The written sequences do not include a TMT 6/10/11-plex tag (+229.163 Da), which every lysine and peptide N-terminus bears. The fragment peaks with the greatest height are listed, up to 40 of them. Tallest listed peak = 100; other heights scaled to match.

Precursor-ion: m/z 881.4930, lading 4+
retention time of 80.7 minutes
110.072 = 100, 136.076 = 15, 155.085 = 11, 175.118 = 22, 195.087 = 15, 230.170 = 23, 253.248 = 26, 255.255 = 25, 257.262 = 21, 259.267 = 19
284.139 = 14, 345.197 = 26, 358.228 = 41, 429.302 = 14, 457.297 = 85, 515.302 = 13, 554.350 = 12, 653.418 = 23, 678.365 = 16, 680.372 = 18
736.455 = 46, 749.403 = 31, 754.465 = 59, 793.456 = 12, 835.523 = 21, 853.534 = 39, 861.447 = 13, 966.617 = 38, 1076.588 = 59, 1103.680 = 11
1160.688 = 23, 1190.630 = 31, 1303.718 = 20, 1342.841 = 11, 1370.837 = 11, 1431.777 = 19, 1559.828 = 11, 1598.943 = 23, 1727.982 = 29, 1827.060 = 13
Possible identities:
1. QVPVTVLHGPIIDEVHQQINPWIYQITR: confident
PTMs: only the fixed ones
Chemical formula: C160[13C]4H257N42[15N]O43
Monoisotopic mass: 3521.9350 Da
Share of listed intensity explained: 81%
Backbone bonds with an ion: 21 of 27
Organism: Pisum sativum
Neutral mass: 3521.943 Da
Residues the ladder does not order: P10-I11, I12-D13, P21-W22, Y24-T27
Fragment matches: y1 = 175.12, y5 = 680.37, y6 = 793.46, y8 = 1076.59, y9 = 1190.63, y10 = 1303.72, y11 = 1431.78, y12 = 1559.83, b1 = 358.23, b2 = 457.30, b3 = 554.35, b4 = 653.42, b5 = 754.47, b6 = 853.53, b7 = 966.62, b8 = 1103.68, b9 = 1160.69, b11 = 1370.84, b13 = 1598.94, b14 = 1727.98, b15 = 1827.06, b5-H2O = 736.46, b6-H2O = 835.52, a2 = 429.30, a11 = 1342.84, internal-HG = 195.09, internal-PW = 284.14, immonium H = 110.07, immonium Y = 136.08, tag ion = 230.17

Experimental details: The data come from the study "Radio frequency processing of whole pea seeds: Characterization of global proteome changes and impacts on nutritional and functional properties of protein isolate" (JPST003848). Organism(s): Lathyrus oleraceus subsp. oleraceus. Sample details: material: seed protein isolate. The proteins were cleaved with trypsin. MS instrument: Q Exactive.